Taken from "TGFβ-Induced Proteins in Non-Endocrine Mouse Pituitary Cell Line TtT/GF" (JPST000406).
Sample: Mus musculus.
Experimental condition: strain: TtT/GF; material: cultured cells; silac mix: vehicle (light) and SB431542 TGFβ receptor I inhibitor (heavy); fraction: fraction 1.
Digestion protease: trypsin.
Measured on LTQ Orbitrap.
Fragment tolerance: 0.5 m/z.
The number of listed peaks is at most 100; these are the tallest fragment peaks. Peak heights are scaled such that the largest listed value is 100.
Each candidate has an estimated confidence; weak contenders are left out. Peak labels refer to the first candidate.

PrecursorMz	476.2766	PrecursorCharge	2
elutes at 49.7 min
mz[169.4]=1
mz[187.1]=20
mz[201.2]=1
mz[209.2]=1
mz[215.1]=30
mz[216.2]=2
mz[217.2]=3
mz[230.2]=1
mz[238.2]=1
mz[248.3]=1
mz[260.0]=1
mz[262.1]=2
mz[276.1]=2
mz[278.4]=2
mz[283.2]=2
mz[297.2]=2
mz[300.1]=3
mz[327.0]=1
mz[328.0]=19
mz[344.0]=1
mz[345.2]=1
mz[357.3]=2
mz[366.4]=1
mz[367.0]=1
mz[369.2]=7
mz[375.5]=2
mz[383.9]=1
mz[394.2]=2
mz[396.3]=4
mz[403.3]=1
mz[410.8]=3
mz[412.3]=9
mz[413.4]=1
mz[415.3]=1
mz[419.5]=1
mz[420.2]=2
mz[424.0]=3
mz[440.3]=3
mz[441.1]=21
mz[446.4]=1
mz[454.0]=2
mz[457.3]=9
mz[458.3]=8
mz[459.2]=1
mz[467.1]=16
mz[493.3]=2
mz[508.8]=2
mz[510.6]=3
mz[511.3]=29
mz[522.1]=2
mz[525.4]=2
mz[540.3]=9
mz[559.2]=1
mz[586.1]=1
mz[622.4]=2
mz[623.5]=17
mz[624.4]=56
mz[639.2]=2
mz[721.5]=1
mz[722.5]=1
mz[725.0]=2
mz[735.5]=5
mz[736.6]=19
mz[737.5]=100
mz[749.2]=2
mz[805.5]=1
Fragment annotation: 412.3 (y4) | 511.3 (y5 +V) | 624.4 (y6 +I) | 737.5 (y7 +I) | 369.2 (y7^2) | 215.1 (b2 +DV) | 328.0 (b3 +I) | 540.3 (b5 +IV) | 394.2 (y4-H2O) | 187.1 (a2) | 300.1 (a3) | 467.1 (precursor-H2O^2) | 413.4 (y4+i)
Proposed sequence: DVIIVDSGK(+6) (confidence 99%)
Formula: C35[13C]6H72N10O15
Precursor mass error: +0.7 ppm
Share of listed intensity explained: 65%
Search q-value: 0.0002
Protein's organism: Mus musculus
Precursor neutral mass: 950.539 Da